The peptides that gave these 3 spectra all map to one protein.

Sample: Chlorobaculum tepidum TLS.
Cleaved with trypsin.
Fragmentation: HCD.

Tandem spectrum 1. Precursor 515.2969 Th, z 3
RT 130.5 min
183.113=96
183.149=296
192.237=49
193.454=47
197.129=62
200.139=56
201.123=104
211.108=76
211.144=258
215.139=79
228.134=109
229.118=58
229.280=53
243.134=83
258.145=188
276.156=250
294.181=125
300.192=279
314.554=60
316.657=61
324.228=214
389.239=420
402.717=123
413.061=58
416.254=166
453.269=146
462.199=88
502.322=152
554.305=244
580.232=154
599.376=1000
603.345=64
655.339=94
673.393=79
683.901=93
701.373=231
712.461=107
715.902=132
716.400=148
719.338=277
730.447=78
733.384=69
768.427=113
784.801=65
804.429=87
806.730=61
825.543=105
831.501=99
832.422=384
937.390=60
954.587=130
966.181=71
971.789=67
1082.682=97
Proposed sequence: ISNM[Oxidation]KELLPILEK, probability 99%
Identified fragments: 183.11 -> b2-H2O+, 183.15 -> internal LP-CO, 201.12 -> b2+, 211.14 -> internal LP, 215.14 -> internal EL-CO, 243.13 -> internal EL, 258.15 -> y2-H2O+, 276.16 -> y2+, 300.19 -> y5++, 324.23 -> internal LLP, 389.24 -> y3+, 453.27 -> internal ELLP, 462.20 -> b4+, 502.32 -> y4+, 599.38 -> y5+, 655.34 -> b6-CH4SO+, 683.90 -> y12-CH4SO++, 712.46 -> y6+, 715.90 -> y12++, 716.40 -> y12++ isotope, 719.34 -> b6+, 768.43 -> b7-CH4SO+, 804.43 -> a7+, 825.54 -> y7+, 832.42 -> b7+, 954.59 -> y8+, 1082.68 -> y9+

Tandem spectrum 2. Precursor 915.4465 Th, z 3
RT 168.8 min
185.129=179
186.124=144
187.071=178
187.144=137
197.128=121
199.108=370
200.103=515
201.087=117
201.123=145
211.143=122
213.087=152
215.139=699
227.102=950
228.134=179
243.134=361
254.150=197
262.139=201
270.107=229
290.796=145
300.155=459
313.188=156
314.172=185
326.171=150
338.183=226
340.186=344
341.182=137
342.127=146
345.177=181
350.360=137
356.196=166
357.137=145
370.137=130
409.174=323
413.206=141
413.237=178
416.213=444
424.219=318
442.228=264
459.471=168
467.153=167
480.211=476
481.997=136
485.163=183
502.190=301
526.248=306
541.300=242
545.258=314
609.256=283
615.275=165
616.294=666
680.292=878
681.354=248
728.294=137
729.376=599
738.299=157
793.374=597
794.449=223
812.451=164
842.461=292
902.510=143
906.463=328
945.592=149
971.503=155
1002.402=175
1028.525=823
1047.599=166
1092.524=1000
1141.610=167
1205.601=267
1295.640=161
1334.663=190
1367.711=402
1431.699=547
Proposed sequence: EIAQVGTISANNDPEIGELIAEAM[Oxidation]DK, probability 99%
Identified fragments: 215.14 -> a2+, 243.13 -> b2+, 262.14 -> y2+, 300.16 -> internal EIG, 313.19 -> internal IAQ, 314.17 -> b3+, 340.19 -> internal PEI, 342.13 -> internal DPE, 345.18 -> y3-CH4SO+, 409.17 -> y3+, 413.24 -> internal IGEL, 416.21 -> y4-CH4SO+, 424.22 -> b4-H2O+, 442.23 -> b4+, 480.21 -> y4+, 526.25 -> internal PEIGE, 541.30 -> b5+, 545.26 -> y5-CH4SO+, 609.26 -> y5+, 616.29 -> y6-CH4SO+, 680.29 -> y6+, 681.35 -> b7-H2O+, 729.38 -> y7-CH4SO+, 793.37 -> y7+, 794.45 -> b8-H2O+, 812.45 -> b8+, 842.46 -> y8-CH4SO+, 906.46 -> y8+, 971.50 -> y9-CH4SO+, 1028.53 -> y10-CH4SO+, 1092.52 -> y10+, 1141.61 -> y11-CH4SO+, 1205.60 -> y11+, 1334.66 -> y12+, 1367.71 -> y13-CH4SO+, 1431.70 -> y13+

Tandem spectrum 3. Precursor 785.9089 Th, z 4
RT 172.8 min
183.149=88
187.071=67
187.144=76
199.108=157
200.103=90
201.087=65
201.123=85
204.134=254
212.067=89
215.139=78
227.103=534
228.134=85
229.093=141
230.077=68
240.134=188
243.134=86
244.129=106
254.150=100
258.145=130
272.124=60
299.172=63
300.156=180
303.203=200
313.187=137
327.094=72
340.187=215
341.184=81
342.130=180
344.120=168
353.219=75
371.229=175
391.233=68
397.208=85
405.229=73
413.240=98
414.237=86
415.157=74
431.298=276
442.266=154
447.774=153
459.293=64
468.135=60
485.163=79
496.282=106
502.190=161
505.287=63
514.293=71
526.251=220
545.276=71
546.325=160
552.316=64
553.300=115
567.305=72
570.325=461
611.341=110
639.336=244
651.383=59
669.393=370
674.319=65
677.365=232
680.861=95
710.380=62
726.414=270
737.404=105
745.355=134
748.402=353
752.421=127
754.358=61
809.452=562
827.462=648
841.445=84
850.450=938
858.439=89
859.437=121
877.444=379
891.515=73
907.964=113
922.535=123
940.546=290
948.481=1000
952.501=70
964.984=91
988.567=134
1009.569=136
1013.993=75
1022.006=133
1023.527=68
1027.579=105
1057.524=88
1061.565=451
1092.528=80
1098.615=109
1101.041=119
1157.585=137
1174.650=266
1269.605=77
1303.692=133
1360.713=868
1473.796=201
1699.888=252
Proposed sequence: KEIAQVGTISANNDPEIGELIAEAMDKVGK, probability 99%
Identified fragments: 187.07 -> internal GE, 187.14 -> internal TI-CO, 199.11 -> internal PE-CO, 200.10 -> internal AQ, 201.09 -> internal AE, 201.12 -> internal IS, 204.13 -> y2+, 215.14 -> internal TI, 227.10 -> internal PE, 228.13 -> internal QV, 229.09 -> internal NN, 230.08 -> internal ND, 240.13 -> b2-H2O+, 243.13 -> internal EI, 244.13 -> internal DK, 258.15 -> b2+, 272.12 -> internal AEA, 299.17 -> internal AQV, 300.16 -> internal EIG, 303.20 -> y3+, 313.19 -> internal IAQ, 340.19 -> internal PEI, 342.13 -> internal DPE, 344.12 -> internal NND, 353.22 -> b3-H2O+, 371.23 -> b3+, 397.21 -> internal PEIG, 405.23 -> b8-H2O++, 413.24 -> internal IGEL, 414.24 -> b8++, 415.16 -> internal ANND, 431.30 -> y4+, 442.27 -> b4+, 505.29 -> b10-H2O++, 514.29 -> b10++, 526.25 -> internal PEIGE, 546.33 -> y5+, 552.32 -> b5-H2O+, 553.30 -> b5-NH3+, 567.31 -> y16+++, 570.33 -> b5+, 639.34 -> internal PEIGEL, 651.38 -> b6-H2O+, 669.39 -> b6+, 677.37 -> y6+, 680.86 -> y13++, 726.41 -> b7+, 737.40 -> y14++, 748.40 -> y7+, 809.45 -> b8-H2O+, 827.46 -> b8+, 841.45 -> y16-H2O++, 850.45 -> y16++, 859.44 -> y8-H2O+, 877.44 -> y8+, 907.96 -> y17++, 922.54 -> b9-H2O+, 940.55 -> b9+, 948.48 -> y9+, 964.98 -> y18++, 1009.57 -> b10-H2O+, 1022.01 -> y19++, 1027.58 -> b10+, 1057.52 -> y20++, 1061.57 -> y10+, 1092.53 -> y21-NH3++, 1098.62 -> b11+, 1101.04 -> y21++, 1157.59 -> y22++, 1174.65 -> y11+, 1303.69 -> y12+, 1360.71 -> y13+, 1473.80 -> y14+, 1699.89 -> y16+

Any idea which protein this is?
Chaperonin GroEL (groEL, Q8KF02).

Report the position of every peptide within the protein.
KEIAQVGTISANNDPEIGELIAEAMDKVGK (142-171), EIAQVGTISANNDPEIGELIAEAMDK (143-168), ISNMKELLPILEK (227-239).

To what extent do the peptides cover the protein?
Sequence coverage: 43/545 residues, 8%.